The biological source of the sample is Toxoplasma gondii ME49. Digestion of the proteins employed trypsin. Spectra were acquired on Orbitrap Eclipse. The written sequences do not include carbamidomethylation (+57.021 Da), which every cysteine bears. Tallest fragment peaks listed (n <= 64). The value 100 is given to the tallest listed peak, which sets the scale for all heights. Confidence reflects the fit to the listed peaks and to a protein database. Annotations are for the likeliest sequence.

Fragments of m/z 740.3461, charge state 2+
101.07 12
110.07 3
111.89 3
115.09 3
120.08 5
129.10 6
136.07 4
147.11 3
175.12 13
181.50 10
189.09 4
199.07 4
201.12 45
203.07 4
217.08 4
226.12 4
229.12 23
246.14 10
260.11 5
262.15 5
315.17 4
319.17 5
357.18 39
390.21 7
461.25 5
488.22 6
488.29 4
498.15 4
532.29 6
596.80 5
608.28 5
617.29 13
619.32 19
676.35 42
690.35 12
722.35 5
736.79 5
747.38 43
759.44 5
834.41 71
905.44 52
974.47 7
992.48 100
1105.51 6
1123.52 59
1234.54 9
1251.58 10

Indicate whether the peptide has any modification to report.
Nope.

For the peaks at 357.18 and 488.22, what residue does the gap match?
They sit 131.04 apart, and that matches methionine (M) (residue mass 131.04).

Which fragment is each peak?
y1 175.12, y2 262.15, y3 319.17, y4 390.21, y5 461.25, y6 532.29, y7 619.32, y8 690.35, y9 747.38, y10 834.41, y11 905.44, y12 992.48, y13 1123.52, y14 1251.58, b2 229.12, b3 357.18, b4 488.22, y12-H2O 974.47, y13-H2O 1105.51, y14-NH3 1234.54, y14-H2O²⁺ 617.29, a2 201.12, internal QM 260.11, imm(Q) 101.07

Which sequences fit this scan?
DIQMSASGASAAAGSR
How sure: 0.99

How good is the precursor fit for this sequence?
That is an error of -0.5 ppm, since the calculated m/z is 740.3465.

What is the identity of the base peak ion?
m/z 992.48 is due to y12, that is, the last 12 residues (SASGASAAAGSR), charge 1+.

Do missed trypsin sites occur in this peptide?
The peptide contains none.

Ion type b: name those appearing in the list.
b2, b3 and b4.